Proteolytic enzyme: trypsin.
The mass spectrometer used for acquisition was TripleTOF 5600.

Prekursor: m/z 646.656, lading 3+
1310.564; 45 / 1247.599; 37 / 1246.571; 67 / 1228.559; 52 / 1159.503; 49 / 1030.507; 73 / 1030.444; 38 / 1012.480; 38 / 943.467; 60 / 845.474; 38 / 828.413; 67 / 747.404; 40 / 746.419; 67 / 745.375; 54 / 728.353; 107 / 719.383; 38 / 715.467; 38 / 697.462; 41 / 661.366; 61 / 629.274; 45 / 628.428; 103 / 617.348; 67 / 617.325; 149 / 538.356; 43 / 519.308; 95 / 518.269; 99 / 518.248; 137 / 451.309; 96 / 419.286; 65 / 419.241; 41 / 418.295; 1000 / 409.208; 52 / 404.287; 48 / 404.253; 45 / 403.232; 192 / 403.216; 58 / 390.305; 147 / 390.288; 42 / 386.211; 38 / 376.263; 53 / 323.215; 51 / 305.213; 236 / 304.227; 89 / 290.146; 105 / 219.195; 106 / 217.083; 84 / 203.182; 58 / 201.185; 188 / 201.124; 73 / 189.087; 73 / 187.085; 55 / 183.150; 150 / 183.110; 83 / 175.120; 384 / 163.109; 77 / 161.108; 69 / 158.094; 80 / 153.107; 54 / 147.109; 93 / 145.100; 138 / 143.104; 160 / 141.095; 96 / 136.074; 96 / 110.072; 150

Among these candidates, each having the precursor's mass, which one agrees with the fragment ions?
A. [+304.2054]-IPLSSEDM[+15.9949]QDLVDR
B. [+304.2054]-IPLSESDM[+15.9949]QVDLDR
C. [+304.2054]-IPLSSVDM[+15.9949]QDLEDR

The answer is B. Matches (b and y ions) = 8 for A, 10 for B and 6 for C.

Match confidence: 99%
Identified fragments:
  175.120 y(1)
  290.146 y(2)
  403.232 y(3)
  518.248 y(4)
  617.325 y(5)
  745.375 y(6)
  1310.564 y(11)
  418.295 b(1)
  628.428 b(3)
  715.467 b(4)
  158.094 y(1)-NH3
  728.353 y(6)-NH3
  697.462 b(4)-H2O
  390.305 a(1)
  189.087 int SE-CO
  201.124 int LS
  217.083 int SE
  629.274 int PLSESD
  305.213 whole tag